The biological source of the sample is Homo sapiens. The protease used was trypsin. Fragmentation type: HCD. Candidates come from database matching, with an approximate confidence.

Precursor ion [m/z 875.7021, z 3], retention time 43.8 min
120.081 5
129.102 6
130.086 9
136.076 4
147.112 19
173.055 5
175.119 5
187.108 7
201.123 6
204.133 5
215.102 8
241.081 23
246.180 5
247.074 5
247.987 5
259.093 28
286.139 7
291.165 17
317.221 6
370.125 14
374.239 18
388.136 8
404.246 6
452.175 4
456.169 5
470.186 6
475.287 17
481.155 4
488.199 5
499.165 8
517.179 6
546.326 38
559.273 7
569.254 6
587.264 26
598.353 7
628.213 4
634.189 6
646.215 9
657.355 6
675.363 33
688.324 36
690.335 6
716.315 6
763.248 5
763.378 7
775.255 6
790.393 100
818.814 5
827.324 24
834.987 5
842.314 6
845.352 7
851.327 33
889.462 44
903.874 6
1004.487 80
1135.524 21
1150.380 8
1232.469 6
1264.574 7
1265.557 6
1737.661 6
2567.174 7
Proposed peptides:
1. GDLSDVEEEEEEEMDVDEATGAVK - secure, 99%
Elemental formula: C105H165N25O51S
Protein match: Paired amphipathic helix protein Sin3a (SIN3A, Q96ST3)
Precursor neutral mass: 2624.084 Da
Annotated peaks:
- 147.112: y1 +K
- 246.180: y2 +V
- 317.221: y3 +A
- 374.239: y4 +G
- 475.287: y5 +T
- 546.326: y6 +A
- 675.363: y7 +E
- 790.393: y8 +D
- 889.462: y9 +V
- 1004.487: y10 +D
- 1135.524: y11 +M
- 1264.574: y12 +E
- 173.055: b2 +GD
- 286.139: b3 +L
- 488.199: b5 +SD
- 587.264: b6 +V
- 716.315: b7 +E
- 845.352: b8 +E
- 1232.469: b11 +EEE
- 129.102: y1-H2O
- 130.086: y1-NH3
- 657.355: y7-H2O
- 470.186: b5-H2O
- 569.254: b6-H2O
- 559.273: a6
- 187.108: int. DV-CO
- 201.123: int. LS
- 215.102: int. DV
- 241.081: int. EE-H2O
- 247.074: int. MD
- 259.093: int. EE
- 370.125: int. EEE-H2O
- 388.136: int. EEE
- 517.179: int. EEEE